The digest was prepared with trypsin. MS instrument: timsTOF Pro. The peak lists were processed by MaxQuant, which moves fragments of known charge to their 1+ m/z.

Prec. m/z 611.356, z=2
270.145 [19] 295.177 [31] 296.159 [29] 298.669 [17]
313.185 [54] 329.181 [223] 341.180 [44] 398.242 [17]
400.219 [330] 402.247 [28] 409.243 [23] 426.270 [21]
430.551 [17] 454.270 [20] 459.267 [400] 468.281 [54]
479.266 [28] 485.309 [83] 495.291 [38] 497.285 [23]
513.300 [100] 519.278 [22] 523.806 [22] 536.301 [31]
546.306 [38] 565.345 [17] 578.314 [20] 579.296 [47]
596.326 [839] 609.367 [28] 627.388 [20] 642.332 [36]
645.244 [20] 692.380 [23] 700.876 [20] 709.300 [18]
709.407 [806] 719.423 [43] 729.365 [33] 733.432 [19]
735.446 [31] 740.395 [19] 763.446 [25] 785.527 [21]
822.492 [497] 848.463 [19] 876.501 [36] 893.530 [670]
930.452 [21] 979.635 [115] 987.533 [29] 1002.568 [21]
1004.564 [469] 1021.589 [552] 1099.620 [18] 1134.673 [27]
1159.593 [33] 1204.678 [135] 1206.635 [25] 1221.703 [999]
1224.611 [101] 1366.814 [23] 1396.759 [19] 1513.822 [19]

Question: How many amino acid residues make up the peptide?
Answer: 11 residues.

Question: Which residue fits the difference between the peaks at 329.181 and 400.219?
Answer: Taking the difference yields 71.038, in agreement with alanine (A), residue mass 71.037.

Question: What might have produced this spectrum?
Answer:
#1 SIQALIHGLNR, 0.99

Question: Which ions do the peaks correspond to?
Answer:
y5++ 298.669
IQA internal 313.185
b3 329.181
b4 400.219
y3 402.247
IQAL internal 426.270
y4 459.267
a5 485.309
b5-H2O 495.291
b5 513.300
y5-NH3 579.296
y5 596.326
y6-NH3 692.380
y6 709.407
a7 735.446
b7 763.446
y7 822.492
y8-NH3 876.501
y8 893.530
y9-NH3 1004.564
y9 1021.589
y10 1134.673
parent 1221.703

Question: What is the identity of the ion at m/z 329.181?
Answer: For m/z 329.181, the assignment is b3: the first 3 residues (SIQ), charge 1+.

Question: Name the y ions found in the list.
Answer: y3, y4, y5, y6, y7, y8, y9 and y10.

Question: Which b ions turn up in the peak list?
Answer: b3, b4, b5 and b7.

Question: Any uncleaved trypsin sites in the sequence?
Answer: Missed sites: 0.